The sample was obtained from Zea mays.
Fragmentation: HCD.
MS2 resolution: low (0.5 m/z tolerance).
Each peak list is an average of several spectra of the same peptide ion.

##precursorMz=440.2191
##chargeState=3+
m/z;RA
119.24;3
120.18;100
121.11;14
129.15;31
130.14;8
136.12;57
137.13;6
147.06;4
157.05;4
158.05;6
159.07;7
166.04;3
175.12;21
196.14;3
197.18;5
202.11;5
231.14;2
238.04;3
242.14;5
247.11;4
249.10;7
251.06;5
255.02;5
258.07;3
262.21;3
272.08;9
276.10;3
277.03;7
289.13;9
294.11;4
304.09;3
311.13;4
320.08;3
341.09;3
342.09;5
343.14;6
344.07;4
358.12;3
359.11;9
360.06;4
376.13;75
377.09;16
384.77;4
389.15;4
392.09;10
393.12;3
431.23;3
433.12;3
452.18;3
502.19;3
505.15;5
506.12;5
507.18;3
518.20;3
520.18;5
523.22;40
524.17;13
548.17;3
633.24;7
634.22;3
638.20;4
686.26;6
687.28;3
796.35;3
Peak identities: Imm-F (120.18); Imm-Y (136.12); y1-H2O (157.05); y1-NH3 (158.05); y1 (175.12); b2 (242.14); y2-NH3 (272.08); y2 (289.13); y3-H2O (358.12); y3-NH3 (359.11); y3 (376.13); y3 isotope (377.09); b3 (389.15); y6-H2O 2+ (392.09); b4 (518.20); y4 (523.22); y4 isotope (524.17); b5 (633.24); b5 isotope (634.22); y5 (686.26); y5 isotope (687.28); b6 (796.35)
Top hit: LKFEDYFSNR [99%]
PTMs: none
Share of listed intensity explained: 66%
Order taken from the database: L1-K2